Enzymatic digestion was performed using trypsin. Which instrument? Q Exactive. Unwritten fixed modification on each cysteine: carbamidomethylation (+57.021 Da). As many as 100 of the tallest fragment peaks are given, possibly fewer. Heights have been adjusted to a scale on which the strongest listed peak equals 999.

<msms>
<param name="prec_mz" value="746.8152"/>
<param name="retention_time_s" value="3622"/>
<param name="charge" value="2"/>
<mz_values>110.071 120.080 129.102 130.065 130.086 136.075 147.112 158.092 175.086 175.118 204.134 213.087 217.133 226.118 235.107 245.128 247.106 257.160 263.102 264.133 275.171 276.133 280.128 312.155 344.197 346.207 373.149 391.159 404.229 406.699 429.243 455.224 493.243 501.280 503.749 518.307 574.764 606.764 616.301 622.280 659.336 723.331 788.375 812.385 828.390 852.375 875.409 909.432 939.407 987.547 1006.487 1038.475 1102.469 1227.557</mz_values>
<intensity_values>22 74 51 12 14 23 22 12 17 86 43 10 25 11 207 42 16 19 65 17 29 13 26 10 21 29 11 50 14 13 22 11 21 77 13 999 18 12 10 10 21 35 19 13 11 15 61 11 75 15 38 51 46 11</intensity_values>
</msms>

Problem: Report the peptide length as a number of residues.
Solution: 13 residues.

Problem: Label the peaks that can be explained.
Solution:
147.112,y1
204.134,y2
275.171,y3
346.207,y4
493.243,y5
622.280,y6
723.331,y7
852.375,y8
939.407,y9
1102.469,y10
263.102,b2
391.159,b3
129.102,y1-H2O
130.086,y1-NH3
257.160,y3-H2O
429.243,y5-CH4SO
659.336,y7-CH4SO
788.375,y8-CH4SO
875.409,y9-CH4SO
1038.475,y10-CH4SO
606.764,y11-H2O(2+)
373.149,b3-H2O
235.107,a2
120.080,imm(F)
136.075,imm(Y)

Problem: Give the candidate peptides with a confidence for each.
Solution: DFQYSETEM(ox)AAGK - 99%

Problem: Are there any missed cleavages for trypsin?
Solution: None.